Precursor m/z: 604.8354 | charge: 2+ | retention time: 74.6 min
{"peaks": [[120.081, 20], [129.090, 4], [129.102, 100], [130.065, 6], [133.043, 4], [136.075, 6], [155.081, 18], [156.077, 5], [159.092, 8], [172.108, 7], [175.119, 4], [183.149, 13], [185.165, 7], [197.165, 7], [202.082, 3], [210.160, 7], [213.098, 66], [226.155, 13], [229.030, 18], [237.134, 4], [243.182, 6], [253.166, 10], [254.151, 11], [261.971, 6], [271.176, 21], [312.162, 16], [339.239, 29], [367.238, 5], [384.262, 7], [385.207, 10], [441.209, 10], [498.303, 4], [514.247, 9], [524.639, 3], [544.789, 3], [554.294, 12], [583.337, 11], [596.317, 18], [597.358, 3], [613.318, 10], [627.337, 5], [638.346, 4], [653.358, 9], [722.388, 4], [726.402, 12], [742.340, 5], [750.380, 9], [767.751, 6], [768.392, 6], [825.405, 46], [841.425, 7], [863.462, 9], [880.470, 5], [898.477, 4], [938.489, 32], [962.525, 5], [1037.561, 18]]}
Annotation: 213.098 is y2 | 312.162 is y3 | 441.209 is y4 | 554.294 is y5 | 653.358 is y6 | 768.392 is y7 | 825.405 is y8 | 938.489 is y9 | 1037.561 is y10 | 172.108 is b1 | 271.176 is b2 | 384.262 is b3 | 750.380 is y7-H2O | 253.166 is b2-H2O | 254.151 is b2-NH3 | 367.238 is b3-NH3 | 638.346 is b6-NH3 | 880.470 is b8-NH3 | 243.182 is a2 | 596.317 is precursor-NH3²⁺ | 237.134 is int VH | 385.207 is int VLGD
Best candidate: [Carbamyl]-KVLGDVIEVHG, 85%
Mods: carbamylation on the N-terminus
Theoretical neutral mass: 1207.6561 Da
Bond coverage: 9 of 10
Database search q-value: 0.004
Protein's organism: Homo sapiens

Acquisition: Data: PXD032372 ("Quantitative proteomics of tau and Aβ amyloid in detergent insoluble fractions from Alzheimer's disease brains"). The sample was sourced from Homo sapiens. The digesting enzyme was Lys-N. Instrument used: Orbitrap Eclipse. Fragmentation used: HCD.